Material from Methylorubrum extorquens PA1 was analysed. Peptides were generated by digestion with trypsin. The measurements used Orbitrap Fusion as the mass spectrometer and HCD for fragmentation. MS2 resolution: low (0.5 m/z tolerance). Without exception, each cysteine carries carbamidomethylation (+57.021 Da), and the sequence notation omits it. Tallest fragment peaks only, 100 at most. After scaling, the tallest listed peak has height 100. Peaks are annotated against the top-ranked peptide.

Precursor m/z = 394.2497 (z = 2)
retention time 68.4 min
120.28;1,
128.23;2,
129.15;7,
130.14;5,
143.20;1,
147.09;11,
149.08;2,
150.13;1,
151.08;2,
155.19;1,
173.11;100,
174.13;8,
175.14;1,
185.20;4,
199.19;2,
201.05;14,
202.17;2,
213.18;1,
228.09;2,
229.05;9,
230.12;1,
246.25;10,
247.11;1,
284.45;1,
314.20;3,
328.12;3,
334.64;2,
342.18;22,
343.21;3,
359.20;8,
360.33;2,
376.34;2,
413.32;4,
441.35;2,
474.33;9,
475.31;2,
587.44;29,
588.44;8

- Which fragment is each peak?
  147.09 y1+ | 246.25 y2+ | 359.20 y3+ | 474.33 y4+ | 587.44 y5+ | 201.05 b2+ | 314.20 b3+ | 129.15 y1-H2O+ | 228.09 y2-H2O+ | 173.11 a2+ | 360.33 y3+ isotope | 475.31 y4+ isotope | 588.44 y5+ isotope

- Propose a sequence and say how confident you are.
  SLLDLVK
Estimated confidence: 0.95

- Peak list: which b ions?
  b2 and b3.